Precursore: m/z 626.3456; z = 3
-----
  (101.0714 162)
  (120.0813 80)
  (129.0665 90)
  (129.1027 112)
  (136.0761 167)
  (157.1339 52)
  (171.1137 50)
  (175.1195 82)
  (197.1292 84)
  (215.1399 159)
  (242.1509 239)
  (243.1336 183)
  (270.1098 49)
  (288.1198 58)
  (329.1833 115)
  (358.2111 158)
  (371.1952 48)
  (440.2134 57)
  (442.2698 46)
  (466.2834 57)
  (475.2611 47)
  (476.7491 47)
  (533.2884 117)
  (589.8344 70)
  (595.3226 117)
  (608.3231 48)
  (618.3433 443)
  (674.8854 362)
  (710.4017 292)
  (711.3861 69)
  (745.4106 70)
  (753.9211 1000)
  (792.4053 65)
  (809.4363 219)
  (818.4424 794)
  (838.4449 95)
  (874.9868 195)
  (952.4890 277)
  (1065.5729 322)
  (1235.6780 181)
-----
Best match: GALESALGIINKDEKYR - very high, 99%
PTMs: none
Share of listed intensity explained: 89%
Bonds covered: 13 of 16
Protein: Uncharacterized protein (DVU_3273, Q726A0)
Organism: Nitratidesulfovibrio vulgaris
Measured neutral mass: 1876.015 Da
Identified fragments:
175.1195: y1
466.2834: y3
595.3226: y4
838.4449: y6
952.4890: y7
476.7491: y7^2
1065.5729: y8
533.2884: y8^2
589.8344: y9^2
1235.6780: y10
618.3433: y10^2
674.8854: y11^2
710.4017: y12^2
753.9211: y13^2
818.4424: y14^2
874.9868: y15^2
129.0665: b2
242.1509: b3
371.1952: b4
745.4106: y13-17^2
809.4363: y14-18^2
440.2134: b5-18
101.0714: a2
171.1137: internal-LG
215.1399: internal-LE-28
243.1336: internal-LE
270.1098: internal-ESA-18
288.1198: internal-ESA
329.1833: internal-SALG
136.0761: immonium Y

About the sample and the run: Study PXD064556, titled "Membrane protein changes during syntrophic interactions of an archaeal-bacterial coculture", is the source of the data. The study's record names Nitratidesulfovibrio vulgaris str. Hildenborough and Methanococcus maripaludis S2. Sample details: material: whole cells; medium: CCMA medium, anaerobic, 37 °C; time: stationary phase. Peptides were generated by digestion with trypsin. The peptide ions were fragmented by HCD; the mass spectrometer was Orbitrap Exploris 480.